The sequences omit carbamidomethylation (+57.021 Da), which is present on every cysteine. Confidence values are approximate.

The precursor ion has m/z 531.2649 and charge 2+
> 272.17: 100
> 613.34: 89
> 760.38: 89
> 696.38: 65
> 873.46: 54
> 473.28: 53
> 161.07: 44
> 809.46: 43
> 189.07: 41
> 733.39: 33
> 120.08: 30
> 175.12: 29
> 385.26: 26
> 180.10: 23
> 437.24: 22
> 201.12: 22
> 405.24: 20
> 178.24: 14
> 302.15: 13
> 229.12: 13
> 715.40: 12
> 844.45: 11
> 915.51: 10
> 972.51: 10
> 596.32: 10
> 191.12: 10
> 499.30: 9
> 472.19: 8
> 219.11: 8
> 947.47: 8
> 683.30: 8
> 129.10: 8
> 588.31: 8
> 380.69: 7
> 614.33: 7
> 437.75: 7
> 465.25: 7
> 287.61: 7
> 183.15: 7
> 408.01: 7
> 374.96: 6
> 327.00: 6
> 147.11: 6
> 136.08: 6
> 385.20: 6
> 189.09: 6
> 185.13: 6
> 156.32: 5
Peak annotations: 161.07 a2, 175.12 y1, 189.07 b2, 272.17 y2, 302.15 b3, 380.69 y6++, 385.26 y3, 405.24 y7-CH4SO++, 437.24 y7++, 499.30 y4, 596.32 y5-NH3, 613.34 y5, 696.38 y6-CH4SO, 760.38 y6, 809.46 y7-CH4SO, 873.46 y7
What it could be:
- GMLM[Oxidation]NNLPR	confident, 99%
Formula: C43H76N14O13S2
Error: -0.5 ppm
Intensity explained: 64%
Bond coverage: 7 of 8
Taxon: Trichoplusia ni

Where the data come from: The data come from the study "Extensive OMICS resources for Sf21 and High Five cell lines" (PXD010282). Organisms in this study: Spodoptera frugiperda and Trichoplusia ni. The sample: strain: High Five; material: cells; extract: tryptic peptides, high pH reversed-phase prefractionated; method: MaxQuant Andromeda peak list, HCD FTMS. Protein cleavage by trypsin. Peaks come from MaxQuant's processed lists, in which most multiply charged fragments are given as 1+.